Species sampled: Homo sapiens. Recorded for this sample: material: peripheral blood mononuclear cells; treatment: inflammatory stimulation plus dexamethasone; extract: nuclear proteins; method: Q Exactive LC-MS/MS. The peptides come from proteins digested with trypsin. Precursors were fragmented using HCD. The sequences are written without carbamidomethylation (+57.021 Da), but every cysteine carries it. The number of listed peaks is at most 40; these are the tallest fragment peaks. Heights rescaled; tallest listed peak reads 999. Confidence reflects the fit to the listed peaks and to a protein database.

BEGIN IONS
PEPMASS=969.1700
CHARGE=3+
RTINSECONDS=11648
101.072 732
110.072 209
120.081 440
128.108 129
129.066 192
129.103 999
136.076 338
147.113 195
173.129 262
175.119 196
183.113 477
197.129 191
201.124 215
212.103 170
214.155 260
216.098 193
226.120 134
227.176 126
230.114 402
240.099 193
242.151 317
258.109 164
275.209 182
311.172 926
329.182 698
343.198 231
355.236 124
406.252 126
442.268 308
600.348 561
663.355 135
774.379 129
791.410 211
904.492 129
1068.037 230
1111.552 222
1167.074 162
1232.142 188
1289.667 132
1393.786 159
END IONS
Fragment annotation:
101.072,imm. Q
120.081,imm. F
129.103,y1-H2O
147.113,y1
173.129,a2
183.113,b2-H2O
201.124,b2
212.103,internal TQ-H2O
214.155,internal QI-CO
216.098,internal QS
227.176,internal IL
230.114,internal TQ
240.099,internal QE-H2O
242.151,internal QI
258.109,internal QE
275.209,y2
311.172,b3-H2O
329.182,b3
343.198,internal TQI
355.236,internal QIL
406.252,y3
442.268,b4
663.355,y5
774.379,y6-NH3
791.410,y6
904.492,y7
1068.037,y17²⁺
1111.552,y18²⁺
1167.074,y19-NH3²⁺
Candidates: {"VTQILQSPAFREDLECLIQEQMKK isolated at M+1": "90%"}
Chemical formula: C126H210N34O40S2
Source protein: Gamma-adducin (ADD3, Q9UEY8)
Measured neutral mass: 2904.488 Da (M+1 peak)
Stretches of unproven order: V1-T2, L5-Q6, P8-L17, E20-Q21